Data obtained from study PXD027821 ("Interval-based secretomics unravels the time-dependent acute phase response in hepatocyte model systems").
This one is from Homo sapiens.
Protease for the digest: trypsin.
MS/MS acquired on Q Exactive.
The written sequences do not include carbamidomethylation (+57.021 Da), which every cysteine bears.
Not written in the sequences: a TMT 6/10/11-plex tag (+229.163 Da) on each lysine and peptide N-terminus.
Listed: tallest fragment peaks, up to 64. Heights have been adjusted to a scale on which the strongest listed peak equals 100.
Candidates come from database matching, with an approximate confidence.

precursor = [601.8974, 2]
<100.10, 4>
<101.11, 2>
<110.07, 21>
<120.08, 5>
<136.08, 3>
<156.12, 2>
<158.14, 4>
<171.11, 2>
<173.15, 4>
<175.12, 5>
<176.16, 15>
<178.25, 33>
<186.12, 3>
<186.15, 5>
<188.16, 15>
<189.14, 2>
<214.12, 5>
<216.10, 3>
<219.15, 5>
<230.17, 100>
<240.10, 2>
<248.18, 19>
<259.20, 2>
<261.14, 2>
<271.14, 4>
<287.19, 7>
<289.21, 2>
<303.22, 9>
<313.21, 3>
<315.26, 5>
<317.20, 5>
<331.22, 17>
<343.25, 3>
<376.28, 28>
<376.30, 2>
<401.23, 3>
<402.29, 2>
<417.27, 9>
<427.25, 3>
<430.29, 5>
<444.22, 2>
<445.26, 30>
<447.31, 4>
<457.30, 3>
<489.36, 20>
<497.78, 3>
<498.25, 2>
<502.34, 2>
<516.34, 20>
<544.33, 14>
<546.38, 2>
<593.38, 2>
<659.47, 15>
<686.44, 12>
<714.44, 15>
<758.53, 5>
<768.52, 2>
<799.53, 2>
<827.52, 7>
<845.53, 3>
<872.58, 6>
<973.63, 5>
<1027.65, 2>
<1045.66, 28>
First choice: TNVGILK
Probability correct: 0.50
Other candidates: TGGVLGIK, 0.10
The fragments do not clearly separate these candidates.
Marked peaks under the best match: 230.17 (cleaved tag), 271.14 (int. NVG), 303.22 (a1), 331.22 (b1), 376.28 (y1), 417.27 (a2), 427.25 (b2-H2O), 445.26 (b2), 489.36 (y2), 516.34 (a3), 544.33 (b3), 593.38 (precursor-NH3(2+)), 659.47 (y4), 686.44 (a5), 714.44 (b5), 758.53 (y5), 799.53 (a6), 827.52 (b6), 872.58 (y6)